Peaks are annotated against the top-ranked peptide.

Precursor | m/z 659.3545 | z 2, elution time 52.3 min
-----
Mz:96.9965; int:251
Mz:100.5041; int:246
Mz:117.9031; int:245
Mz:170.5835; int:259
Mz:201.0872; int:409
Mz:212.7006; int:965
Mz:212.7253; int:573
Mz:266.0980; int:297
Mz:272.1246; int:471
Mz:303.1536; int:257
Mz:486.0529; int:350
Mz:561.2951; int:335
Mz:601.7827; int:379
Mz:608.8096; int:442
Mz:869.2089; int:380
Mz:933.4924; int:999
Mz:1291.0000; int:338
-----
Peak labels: 561.2951 y4; 933.4924 y8; 201.0872 b2 +EA; 272.1246 b3 +A
Top hit: EAALSTALSEK[+42.0106]R
Match probability: 0.90
Could also be: none
Elemental formula: C55H96N16O21; Theoretical neutral mass: 1316.6936 Da; Bond coverage: 4 of 11; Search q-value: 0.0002; Protein: Prelamin-A/C (Lmna, P48678); Measured neutral mass: 1316.694 Da; Order not shown by the fragments: E1-A2, S5-L8, S9-R12

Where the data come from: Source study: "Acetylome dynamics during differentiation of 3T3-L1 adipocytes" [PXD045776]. The analysed material came from Mus musculus. Digestion enzyme: trypsin. Run on Q Exactive HF.